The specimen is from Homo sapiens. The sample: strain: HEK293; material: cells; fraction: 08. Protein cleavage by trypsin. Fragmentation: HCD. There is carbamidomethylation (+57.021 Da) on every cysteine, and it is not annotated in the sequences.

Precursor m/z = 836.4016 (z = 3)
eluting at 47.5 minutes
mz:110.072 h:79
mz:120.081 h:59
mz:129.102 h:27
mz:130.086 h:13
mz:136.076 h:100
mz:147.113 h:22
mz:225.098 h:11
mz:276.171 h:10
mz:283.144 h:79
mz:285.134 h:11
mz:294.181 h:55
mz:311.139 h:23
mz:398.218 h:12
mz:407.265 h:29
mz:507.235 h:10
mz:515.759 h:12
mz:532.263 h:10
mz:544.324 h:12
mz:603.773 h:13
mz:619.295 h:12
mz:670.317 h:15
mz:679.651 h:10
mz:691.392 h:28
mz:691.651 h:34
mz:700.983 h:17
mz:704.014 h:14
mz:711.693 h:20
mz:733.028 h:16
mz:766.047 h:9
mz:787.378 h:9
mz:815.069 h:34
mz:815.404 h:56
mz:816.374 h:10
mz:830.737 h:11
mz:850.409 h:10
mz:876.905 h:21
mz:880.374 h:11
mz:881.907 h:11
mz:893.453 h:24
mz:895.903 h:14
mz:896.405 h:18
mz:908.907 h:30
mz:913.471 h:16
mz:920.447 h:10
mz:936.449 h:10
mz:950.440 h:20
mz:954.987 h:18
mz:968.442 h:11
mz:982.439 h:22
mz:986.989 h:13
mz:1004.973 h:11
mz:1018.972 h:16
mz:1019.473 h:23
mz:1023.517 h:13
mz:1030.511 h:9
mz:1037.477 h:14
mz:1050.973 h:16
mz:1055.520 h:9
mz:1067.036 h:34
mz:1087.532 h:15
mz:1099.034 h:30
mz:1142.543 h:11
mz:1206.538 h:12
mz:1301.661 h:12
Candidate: FYSHM[Oxidation]VRPGDLTGHSDFHLFK [secure]
Modifications: oxidation on M5 | Elemental formula: C115H163N31O31S | Error: -0.9 ppm | Matched intensity: 74% | Backbone bonds with an ion: 14 of 20 | From protein: Eukaryotic translation initiation factor 4E type 2 (EIF4E2, O60573) | Location: 97-117 | Order not fixed by the main ion series: V6-D10, L11-T12, S15-D16
Peak identities:
ion	m/z
immonium H	110.072
immonium F	120.081
y_1-H2O+	129.102
y_1-NH3+	130.086
immonium Y	136.076
y_1+	147.113
internal-SH	225.098
y_2-H2O+	276.171
a_2+	283.144
internal-FH	285.134
y_2+	294.181
b_2+	311.139
internal-FHL	398.218
y_3+	407.265
y_8++	515.759
y_4+	544.324
b_10++	603.773
y_5+	691.392
y_18+++	704.014
y_19+++	733.028
y_20+++	787.378
parent-CH4SO+++	815.069
parent-CH4SO+++ M+1	815.404
y_7+	893.453
b_16++	908.907
y_16++	913.471
y_17-CH4SO++	954.987
b_17++	982.439
y_17++	986.989
y_18-CH4SO++	1023.517
y_8+	1030.511
b_18++	1050.973
y_18++	1055.520
y_19-CH4SO++	1067.036
y_9+	1087.532
y_19++	1099.034
b_10-CH4SO+	1142.543
b_10+	1206.538
y_11+	1301.661